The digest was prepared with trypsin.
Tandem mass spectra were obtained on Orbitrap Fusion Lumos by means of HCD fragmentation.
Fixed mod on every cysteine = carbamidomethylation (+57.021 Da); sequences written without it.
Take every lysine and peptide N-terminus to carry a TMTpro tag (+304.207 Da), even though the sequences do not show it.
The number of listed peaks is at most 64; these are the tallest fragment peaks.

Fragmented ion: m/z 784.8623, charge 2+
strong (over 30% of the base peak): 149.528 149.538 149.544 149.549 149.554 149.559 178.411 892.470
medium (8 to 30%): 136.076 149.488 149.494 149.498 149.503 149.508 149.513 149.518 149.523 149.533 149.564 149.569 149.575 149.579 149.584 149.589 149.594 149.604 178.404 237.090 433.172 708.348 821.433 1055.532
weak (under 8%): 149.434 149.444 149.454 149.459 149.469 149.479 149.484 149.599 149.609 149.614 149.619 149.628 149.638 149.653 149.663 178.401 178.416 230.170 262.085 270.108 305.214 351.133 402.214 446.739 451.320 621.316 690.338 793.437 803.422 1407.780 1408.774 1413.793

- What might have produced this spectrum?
  DSNSLAYYNM[Oxidation]A [high, 99%]

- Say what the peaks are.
  b6+ 892.470; b7+ 1055.532; b4+ 708.348; b5+ 821.433; immonium Y 136.076; y2+ 237.090; y3+ 351.133; whole tag 305.214; b5-H2O+ 803.422; a5+ 793.437; b3+ 621.316; b4-H2O+ 690.338

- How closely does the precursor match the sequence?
  From the calculated m/z, 784.8647, an error of -3.1 ppm follows.